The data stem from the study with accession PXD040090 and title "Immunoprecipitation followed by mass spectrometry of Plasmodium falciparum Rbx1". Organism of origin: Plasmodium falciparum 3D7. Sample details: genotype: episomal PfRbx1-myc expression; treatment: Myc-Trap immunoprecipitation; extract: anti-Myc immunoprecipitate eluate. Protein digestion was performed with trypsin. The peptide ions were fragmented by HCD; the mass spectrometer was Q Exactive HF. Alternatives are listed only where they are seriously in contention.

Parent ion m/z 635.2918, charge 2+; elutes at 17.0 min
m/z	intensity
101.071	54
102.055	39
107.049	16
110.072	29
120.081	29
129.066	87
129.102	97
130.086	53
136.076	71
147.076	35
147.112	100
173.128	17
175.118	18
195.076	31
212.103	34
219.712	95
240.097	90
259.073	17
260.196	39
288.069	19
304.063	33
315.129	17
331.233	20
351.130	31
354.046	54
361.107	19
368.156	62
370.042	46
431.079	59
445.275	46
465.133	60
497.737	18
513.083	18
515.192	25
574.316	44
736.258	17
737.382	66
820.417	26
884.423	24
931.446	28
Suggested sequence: EQQM[+15.9949]YENALK
Est. probability: 0.99
Modifications: oxidation on M4 | Formula: C53H84N14O20S | Theoretical neutral mass: 1268.5707 Da | Mass error: -1.3 ppm | Intensity explained: 53% | Cleavages seen: 7 of 9 | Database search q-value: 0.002 | Protein: DNA damage-inducible protein 1, putative (PF3D7_1409300, Q8IM03) | Taxon: Plasmodium falciparum | Neutral mass: 1268.569 Da
Annotation: 147.112 (y(1)), 129.102 (y(1)-H2O), 240.097 (b(2)-H2O), 136.076 (Y immonium), 737.382 (y(6)), 368.156 (b(3)-H2O), 101.071 (Q immonium), 130.086 (y(1)-NH3), 445.275 (y(4)), 574.316 (y(5)), 102.055 (a(1)), 260.196 (y(2)), 820.417 (y(7)-CH4SO), 515.192 (b(4)-H2O), 884.423 (y(7)), 331.233 (y(3)), 497.737 (y(8)-H2O++), 315.129 (internal ENA)